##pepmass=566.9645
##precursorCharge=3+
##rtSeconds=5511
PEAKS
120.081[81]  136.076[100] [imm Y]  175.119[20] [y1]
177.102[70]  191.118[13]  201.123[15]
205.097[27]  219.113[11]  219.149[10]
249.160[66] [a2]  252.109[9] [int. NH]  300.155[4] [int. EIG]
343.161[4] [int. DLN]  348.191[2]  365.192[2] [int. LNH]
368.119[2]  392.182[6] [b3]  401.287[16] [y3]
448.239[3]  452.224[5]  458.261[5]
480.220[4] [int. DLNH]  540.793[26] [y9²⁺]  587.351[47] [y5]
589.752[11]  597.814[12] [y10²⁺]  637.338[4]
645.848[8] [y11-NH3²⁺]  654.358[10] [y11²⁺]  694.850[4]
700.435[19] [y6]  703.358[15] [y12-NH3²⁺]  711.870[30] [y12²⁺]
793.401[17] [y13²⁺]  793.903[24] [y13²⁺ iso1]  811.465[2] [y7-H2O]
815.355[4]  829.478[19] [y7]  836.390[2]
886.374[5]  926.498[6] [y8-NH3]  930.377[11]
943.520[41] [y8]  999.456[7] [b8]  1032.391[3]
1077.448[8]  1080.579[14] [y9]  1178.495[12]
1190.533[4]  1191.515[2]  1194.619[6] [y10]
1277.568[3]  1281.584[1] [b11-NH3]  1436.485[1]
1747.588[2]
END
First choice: LYDLNHNEIGELIR
Confidence: very strong
Alternative assignments: none
Mods: none
Formula: C75H119N21O24
Monoisotopic mass: 1697.8737 Da
Mass error: -1.2 ppm
Backbone bonds with an ion: 11 of 13
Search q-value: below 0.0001
Order not shown by the fragments: G10-E11

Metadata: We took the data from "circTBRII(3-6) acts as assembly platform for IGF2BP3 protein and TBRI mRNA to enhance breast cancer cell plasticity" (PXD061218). Sample species: Homo sapiens. Sample conditions: strain: MDA-MB-231; material: cell lysate; extract: RNA pull-down with biotinylated antisense probe, on-bead tryptic digest. Protein digestion was performed with trypsin. Mass spectrometer: Orbitrap Exploris 480. Fragmentation method: HCD.